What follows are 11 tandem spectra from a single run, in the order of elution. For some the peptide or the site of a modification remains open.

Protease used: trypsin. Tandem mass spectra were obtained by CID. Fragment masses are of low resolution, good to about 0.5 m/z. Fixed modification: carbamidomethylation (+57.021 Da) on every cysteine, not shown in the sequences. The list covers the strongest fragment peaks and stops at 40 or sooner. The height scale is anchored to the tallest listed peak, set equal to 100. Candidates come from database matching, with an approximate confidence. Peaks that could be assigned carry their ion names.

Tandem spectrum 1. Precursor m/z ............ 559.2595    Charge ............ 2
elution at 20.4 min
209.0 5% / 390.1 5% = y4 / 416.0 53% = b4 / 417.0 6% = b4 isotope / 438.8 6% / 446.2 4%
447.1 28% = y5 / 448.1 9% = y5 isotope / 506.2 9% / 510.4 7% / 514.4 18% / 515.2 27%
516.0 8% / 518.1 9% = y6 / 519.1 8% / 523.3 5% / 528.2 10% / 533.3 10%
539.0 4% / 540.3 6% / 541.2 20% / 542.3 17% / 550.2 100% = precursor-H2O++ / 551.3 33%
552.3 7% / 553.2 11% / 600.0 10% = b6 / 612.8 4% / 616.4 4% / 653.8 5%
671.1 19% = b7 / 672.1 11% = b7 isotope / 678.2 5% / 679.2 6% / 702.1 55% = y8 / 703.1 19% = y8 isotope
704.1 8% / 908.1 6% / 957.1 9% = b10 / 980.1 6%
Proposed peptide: TANEPSAGTQAA
Confidence: likely, 75%

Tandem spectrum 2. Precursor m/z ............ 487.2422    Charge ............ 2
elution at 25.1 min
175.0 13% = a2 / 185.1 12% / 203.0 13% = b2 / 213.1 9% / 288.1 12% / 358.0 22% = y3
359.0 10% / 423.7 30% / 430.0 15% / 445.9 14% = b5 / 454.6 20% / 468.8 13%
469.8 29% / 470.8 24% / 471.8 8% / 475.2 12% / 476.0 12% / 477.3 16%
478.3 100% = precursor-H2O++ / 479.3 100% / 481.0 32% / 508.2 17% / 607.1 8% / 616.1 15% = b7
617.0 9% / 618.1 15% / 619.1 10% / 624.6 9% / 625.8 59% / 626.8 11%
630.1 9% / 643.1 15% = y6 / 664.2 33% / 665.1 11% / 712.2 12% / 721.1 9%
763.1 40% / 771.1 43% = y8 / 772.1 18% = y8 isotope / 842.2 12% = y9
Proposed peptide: MAGAN[+0.9840]GLPNK
Confidence: very likely, 90%

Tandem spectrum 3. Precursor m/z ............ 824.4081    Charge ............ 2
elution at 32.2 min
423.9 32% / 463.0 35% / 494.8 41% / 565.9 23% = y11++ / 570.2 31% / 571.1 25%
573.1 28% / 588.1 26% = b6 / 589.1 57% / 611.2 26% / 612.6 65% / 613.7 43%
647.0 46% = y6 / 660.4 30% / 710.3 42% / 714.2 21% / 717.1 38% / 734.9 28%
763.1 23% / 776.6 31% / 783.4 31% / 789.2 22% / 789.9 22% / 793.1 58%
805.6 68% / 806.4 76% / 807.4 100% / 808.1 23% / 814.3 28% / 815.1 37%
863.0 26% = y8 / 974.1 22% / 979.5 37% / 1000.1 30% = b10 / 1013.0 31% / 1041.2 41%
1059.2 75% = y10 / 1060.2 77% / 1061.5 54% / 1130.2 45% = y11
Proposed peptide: SQAVMAPVSEPTSTNK at M+1
Confidence: likely, 70%

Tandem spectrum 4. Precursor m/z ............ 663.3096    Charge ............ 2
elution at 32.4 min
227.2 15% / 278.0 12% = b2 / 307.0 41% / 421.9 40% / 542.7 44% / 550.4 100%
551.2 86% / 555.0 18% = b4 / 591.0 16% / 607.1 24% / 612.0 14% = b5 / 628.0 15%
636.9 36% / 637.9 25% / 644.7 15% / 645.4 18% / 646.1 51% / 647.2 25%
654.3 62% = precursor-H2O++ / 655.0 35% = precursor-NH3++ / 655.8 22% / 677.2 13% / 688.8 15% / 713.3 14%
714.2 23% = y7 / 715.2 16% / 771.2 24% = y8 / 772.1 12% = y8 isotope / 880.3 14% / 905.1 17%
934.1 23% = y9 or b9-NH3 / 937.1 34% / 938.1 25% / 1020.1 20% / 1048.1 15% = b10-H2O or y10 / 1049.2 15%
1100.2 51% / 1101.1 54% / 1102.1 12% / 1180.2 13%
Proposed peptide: NYNYGPAGNDIK
Confidence: toss-up, 55%

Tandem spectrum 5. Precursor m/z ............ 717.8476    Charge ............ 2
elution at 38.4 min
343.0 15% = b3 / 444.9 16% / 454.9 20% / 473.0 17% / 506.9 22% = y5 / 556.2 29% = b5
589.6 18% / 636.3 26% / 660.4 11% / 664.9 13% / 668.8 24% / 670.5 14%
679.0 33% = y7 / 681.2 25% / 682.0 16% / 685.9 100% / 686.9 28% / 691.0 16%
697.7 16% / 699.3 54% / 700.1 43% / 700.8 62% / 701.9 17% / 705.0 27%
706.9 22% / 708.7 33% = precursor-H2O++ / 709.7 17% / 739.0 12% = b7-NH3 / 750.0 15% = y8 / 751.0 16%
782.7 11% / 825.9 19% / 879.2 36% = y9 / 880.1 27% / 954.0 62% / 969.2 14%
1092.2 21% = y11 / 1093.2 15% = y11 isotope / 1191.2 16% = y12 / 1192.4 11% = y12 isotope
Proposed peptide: NEVNVEAN[+0.9840]GGGFVK
Confidence: very likely, 90%

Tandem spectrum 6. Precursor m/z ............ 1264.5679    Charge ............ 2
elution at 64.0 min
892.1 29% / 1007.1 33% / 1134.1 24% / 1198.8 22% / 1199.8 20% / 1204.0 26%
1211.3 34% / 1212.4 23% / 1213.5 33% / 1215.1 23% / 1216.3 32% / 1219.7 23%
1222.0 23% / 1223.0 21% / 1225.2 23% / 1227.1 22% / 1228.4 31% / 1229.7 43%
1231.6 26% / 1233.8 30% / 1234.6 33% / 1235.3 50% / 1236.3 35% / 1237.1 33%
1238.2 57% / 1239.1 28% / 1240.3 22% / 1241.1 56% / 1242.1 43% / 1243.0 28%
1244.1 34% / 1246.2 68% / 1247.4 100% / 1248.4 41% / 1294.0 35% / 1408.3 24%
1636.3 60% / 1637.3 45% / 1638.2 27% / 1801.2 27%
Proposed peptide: no peptide assigned

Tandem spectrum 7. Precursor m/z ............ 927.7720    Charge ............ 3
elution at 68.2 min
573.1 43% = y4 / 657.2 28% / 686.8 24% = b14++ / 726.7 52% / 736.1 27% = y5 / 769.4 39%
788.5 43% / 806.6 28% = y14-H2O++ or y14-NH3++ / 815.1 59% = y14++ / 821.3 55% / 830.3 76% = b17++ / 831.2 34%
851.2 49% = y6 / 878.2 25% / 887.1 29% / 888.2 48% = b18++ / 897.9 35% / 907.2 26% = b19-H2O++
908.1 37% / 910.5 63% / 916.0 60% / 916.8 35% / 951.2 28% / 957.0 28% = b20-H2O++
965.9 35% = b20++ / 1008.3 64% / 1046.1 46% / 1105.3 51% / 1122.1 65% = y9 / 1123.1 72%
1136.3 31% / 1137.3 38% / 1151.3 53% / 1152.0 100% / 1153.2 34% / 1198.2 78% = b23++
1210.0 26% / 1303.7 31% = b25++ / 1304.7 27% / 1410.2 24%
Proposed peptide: CGTALDHGVAAVGYGTEN[+0.9840]GVDYWIVR
Confidence: toss-up, 45%

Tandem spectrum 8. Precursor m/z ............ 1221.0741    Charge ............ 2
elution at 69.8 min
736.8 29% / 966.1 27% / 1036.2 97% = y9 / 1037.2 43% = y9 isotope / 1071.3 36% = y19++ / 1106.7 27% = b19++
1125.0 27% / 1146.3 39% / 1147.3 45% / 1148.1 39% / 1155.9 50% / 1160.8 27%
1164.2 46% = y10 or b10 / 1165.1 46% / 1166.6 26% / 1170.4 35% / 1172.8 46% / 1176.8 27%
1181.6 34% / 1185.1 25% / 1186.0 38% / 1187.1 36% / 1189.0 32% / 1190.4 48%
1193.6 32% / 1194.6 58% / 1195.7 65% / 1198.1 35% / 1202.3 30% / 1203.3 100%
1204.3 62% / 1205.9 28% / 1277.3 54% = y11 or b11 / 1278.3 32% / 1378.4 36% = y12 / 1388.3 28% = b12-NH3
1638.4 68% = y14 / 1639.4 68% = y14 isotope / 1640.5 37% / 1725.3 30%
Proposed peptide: WLATDESPYTLQAEVNHCPPI
Confidence: toss-up, 50%

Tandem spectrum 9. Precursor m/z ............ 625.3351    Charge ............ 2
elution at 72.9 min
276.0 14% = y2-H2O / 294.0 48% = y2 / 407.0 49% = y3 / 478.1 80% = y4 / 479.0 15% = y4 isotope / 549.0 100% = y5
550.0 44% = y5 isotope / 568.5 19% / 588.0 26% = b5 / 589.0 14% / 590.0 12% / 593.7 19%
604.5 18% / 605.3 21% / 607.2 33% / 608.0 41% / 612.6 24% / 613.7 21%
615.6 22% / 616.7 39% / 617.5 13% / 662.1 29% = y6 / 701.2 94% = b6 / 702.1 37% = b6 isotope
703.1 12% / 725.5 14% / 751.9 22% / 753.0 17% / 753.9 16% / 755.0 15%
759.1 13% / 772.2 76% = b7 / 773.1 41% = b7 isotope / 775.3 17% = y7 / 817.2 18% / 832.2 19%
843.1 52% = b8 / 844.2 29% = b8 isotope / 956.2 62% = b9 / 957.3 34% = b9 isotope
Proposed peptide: QAQFLLAAIQM[+15.9949]
Confidence: near certain, 98%

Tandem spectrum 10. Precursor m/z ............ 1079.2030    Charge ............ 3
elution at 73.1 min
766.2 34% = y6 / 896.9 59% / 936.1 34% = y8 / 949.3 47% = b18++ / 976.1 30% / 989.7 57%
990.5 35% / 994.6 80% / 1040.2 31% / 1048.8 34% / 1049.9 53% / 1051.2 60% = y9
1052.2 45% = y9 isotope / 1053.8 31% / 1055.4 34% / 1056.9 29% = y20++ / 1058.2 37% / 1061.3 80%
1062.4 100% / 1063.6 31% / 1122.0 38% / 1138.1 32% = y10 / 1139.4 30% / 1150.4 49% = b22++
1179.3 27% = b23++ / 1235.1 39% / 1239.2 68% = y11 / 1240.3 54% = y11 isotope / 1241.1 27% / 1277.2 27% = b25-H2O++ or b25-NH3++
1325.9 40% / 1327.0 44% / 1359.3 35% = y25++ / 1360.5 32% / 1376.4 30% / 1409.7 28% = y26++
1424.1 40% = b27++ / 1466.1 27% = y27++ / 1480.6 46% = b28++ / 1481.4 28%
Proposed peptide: M[+15.9949]SAIVLEEHPGTTIVTDSVTSDGLTEFIEK
Confidence: very likely, 90%

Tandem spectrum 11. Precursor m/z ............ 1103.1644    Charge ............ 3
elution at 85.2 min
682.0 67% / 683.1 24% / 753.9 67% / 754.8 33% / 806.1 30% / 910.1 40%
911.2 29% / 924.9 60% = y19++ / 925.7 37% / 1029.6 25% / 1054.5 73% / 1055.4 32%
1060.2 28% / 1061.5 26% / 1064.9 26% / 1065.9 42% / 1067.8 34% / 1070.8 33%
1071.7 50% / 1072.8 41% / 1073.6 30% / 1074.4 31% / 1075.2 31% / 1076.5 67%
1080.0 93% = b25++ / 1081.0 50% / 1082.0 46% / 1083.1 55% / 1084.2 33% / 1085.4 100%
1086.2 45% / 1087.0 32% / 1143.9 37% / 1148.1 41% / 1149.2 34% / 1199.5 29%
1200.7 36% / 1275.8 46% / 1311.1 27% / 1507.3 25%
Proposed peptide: GPGGMPGGFPGGMPGGFPGGMPGGFPGGMPNVDFSK at M+1
Confidence: toss-up, 60%